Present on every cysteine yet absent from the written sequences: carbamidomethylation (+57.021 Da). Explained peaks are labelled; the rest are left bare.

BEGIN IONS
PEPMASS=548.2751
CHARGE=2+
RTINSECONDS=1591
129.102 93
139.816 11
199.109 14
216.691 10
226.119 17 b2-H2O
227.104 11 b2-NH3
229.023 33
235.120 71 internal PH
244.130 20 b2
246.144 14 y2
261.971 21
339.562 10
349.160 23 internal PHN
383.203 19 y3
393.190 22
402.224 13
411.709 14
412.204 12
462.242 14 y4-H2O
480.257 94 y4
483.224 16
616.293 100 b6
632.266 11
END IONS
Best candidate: KDSVADPHNL
Probability: 0.90
Formula: C46H74N14O17
Theoretical neutral mass: 1094.5356 Da
Precursor mass error: +0.0 ppm
Explained intensity: 58%
Backbone bonds with an ion: 4 of 9
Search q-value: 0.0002
Neutral mass: 1094.536 Da

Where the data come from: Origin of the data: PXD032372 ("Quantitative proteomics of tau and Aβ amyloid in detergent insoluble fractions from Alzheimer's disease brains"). Sample species: Homo sapiens. The sample: material: frontal cortex; clinical group: Alzheimer's disease. Digest: Lys-N. Spectra were recorded on Orbitrap Eclipse using HCD fragmentation.